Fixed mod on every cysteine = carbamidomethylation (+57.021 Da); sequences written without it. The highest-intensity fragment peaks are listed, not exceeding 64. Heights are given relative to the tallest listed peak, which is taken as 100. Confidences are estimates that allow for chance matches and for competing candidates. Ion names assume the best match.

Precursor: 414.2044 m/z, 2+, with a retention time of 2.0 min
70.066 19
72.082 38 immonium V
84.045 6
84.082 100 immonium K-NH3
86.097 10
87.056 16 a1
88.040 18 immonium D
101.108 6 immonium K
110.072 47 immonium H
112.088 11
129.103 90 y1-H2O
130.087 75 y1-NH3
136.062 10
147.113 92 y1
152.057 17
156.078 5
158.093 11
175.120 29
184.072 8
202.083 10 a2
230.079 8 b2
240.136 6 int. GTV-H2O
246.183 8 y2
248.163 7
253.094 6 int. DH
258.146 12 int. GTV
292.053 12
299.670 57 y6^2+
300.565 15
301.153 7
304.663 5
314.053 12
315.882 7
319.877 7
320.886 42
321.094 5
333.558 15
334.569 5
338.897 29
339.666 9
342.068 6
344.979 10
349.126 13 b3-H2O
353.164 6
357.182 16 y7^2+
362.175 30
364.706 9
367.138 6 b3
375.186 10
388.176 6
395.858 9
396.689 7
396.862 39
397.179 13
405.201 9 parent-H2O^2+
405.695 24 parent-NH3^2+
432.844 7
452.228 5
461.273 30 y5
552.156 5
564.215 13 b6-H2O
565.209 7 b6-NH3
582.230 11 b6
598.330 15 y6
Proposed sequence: NDHGGTVK 0.99
Precursor mass error: +1.1 ppm
Matched intensity: 61%
Bond coverage: 5 of 7

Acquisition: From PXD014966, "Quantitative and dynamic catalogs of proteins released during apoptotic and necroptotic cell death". Biological source: Homo sapiens. Sample conditions: time: 3 h; method: label-free. Peptides were generated by digestion with trypsin. Frag. method: HCD.